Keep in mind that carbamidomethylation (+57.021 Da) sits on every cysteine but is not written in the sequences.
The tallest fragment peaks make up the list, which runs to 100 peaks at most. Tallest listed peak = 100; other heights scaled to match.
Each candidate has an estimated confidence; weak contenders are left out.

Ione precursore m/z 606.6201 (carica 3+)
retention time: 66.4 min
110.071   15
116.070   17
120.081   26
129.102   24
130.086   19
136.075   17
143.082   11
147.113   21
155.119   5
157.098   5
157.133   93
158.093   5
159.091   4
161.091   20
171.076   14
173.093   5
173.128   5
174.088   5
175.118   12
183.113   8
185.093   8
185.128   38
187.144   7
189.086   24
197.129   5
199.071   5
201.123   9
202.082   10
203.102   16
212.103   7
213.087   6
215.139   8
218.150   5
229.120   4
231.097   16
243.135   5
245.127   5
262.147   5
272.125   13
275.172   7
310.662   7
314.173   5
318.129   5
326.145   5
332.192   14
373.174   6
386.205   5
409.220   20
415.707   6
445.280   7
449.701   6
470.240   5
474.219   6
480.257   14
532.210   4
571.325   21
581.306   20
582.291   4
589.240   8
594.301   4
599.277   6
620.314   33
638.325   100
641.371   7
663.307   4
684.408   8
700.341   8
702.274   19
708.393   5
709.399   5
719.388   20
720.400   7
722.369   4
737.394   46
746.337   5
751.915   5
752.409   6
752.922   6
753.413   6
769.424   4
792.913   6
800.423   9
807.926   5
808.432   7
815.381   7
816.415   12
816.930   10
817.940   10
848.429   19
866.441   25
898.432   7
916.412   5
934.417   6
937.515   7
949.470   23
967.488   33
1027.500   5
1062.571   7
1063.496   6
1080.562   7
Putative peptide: STTTTDMITEVGTAFSR
Probability correct: 0.90
Modified residues: none
Elemental formula: C75H124N20O30S
Calculated mass: 1816.8513 Da
Precursor error: -7.0 ppm
Intensity explained: 53%
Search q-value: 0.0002
Protein's organism: Mus musculus
Annotated peaks: 120.08 (imm(F)) | 129.10 (internal-VG-28) | 157.10 (internal-VG) | 158.09 (y1-17) | 161.09 (a2) | 171.08 (b2-18) | 173.09 (internal-TA) | 175.12 (y1) | 185.09 (internal-TT-18) | 187.14 (internal-IT-28) | 189.09 (b2) | 197.13 (internal-IT-18) | 201.12 (internal-EV-28) | 203.10 (internal-TT) | 213.09 (internal-TE-18) | 215.14 (internal-IT) | 229.12 (internal-EV) | 231.10 (internal-TE) | 245.13 (y2-17) | 262.15 (y2) | 272.13 (b3-18) | 310.66 (y6-18^2+) | 318.13 (internal-TTD) | 373.17 (b4-18) | 409.22 (y3) | 474.22 (b5-18) | 480.26 (y4) | 581.31 (y5) | 589.24 (b6-18) | 620.31 (y6-18) | 638.33 (y6) | 719.39 (y7-18) | 737.39 (y7) | 815.38 (y15^2+) | 848.43 (y8-18) | 866.44 (y8) | 934.42 (b9-18) | 949.47 (y9-18) | 967.49 (y9) | 1062.57 (y10-18) | 1080.56 (y10)

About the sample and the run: The study covers Homo sapiens and Mus musculus. Sample conditions: strain: C57BL/6; material: cerebellum; genotype: Sacs knockout; extract: whole tissue lysate (8 M urea); method: Orbitrap Exploris 480. Enzyme: trypsin. MS/MS fragmentation: HCD.